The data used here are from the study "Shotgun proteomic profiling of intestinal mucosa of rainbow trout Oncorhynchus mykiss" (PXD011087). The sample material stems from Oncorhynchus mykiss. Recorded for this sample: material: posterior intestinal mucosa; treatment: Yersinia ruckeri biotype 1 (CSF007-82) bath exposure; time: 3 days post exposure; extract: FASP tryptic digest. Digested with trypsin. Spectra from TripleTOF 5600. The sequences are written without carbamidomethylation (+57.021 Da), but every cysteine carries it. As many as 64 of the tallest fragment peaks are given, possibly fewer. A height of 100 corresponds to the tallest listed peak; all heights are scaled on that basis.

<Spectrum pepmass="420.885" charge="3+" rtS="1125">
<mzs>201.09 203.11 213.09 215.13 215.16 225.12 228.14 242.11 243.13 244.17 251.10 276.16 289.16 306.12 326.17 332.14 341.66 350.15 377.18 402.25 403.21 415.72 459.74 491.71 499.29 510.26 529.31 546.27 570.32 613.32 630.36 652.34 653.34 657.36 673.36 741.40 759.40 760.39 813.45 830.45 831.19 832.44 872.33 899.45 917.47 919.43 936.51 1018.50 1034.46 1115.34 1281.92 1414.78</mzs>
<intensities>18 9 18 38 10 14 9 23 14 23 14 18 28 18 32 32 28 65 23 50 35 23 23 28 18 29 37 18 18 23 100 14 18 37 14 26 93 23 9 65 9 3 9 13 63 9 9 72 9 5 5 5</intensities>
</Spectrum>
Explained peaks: 244.17 -> y2 | 529.31 -> y4 | 630.36 -> y5 | 759.40 -> y6 | 830.45 -> y7 | 415.72 -> y7^2 | 917.47 -> y8 | 1018.50 -> y9 | 613.32 -> y5-17 | 741.40 -> y6-18 | 899.45 -> y8-18 | 225.12 -> b2-18 | 326.17 -> b3-18 | 201.09 -> internal AE
Best candidate: EITSAETERPK (confidence 0.99)
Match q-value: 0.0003
Stretches of unproven order: E1-I2, E8-R9, P10-K11